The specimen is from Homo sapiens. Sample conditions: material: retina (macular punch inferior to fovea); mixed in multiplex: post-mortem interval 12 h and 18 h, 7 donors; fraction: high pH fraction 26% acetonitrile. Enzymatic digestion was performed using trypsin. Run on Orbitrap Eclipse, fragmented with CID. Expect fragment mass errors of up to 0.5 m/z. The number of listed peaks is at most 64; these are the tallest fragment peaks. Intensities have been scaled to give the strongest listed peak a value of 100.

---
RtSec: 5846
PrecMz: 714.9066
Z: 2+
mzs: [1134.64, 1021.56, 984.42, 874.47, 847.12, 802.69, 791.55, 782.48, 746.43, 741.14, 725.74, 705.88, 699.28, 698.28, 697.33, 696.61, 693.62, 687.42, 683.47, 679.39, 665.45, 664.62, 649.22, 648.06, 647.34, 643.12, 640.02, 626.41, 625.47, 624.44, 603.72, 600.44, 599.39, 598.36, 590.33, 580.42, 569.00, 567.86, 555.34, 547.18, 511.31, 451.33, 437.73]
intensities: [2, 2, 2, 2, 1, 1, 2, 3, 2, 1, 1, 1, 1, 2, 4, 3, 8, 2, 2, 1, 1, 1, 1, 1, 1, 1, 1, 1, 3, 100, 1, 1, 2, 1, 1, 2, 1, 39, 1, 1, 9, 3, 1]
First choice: [TMTpro]-EAAAVGAFLIY
Estimated confidence: 0.90
Chemical formula: C62[13C]7H106N12[15N]2O18; Theoretical neutral mass: 1427.7985 Da; Share of listed intensity explained: 2%; Backbone bonds with an ion: 1 of 10; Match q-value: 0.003; From protein: Methionine adenosyltransferase 2 subunit beta (MAT2B, Q9NZL9); Species: Homo sapiens; Peptide ends: one end was not made by the enzyme; Residues whose order the peaks leave open: E1-A4, V5-Y11
Fragment annotation:
* 782.48 = y7